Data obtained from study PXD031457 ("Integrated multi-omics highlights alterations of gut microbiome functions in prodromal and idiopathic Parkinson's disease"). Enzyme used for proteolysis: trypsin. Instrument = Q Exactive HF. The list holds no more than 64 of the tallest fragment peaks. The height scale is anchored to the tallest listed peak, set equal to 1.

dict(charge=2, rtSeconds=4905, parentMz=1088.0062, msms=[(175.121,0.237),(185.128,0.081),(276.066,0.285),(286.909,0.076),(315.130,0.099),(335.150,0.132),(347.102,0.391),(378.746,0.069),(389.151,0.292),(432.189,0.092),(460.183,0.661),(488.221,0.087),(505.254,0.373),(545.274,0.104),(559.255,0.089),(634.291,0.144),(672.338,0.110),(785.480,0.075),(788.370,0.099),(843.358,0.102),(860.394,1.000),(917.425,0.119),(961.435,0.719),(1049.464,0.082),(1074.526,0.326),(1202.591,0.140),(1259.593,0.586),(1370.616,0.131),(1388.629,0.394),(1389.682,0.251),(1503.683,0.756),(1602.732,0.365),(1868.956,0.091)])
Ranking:
- IAC(+57.02)DLVDEGQITPEEAVC(+57.02)R, firm
Molecular formula: C89H147N25O34S2
Theoretical neutral mass: 2173.9984 Da
Precursor mass error: -0.2 ppm
Intensity explained: 88%
Cleavages seen: 14 of 18
Order taken from the database: I1-A2, C3-D4, P13-E14, A16-V17
Interpreted peaks: 175.121 = y1 | 185.128 = b2 | 276.066 = C(+57.02)D internal | 315.130 = EGQ internal | 335.150 = y2 | 347.102 = AC(+57.02)D internal | 389.151 = C(+57.02)DL internal | 432.189 = a4 | 460.183 = b4 | 488.221 = y4-NH3 | 505.254 = y4 | 634.291 = y5 | 672.338 = b6 | 843.358 = y7-NH3 | 860.394 = y7 | 961.435 = y8 | 1074.526 = y9 | 1202.591 = y10 | 1259.593 = y11 | 1370.616 = y12-H2O | 1388.629 = y12 | 1503.683 = y13 | 1602.732 = y14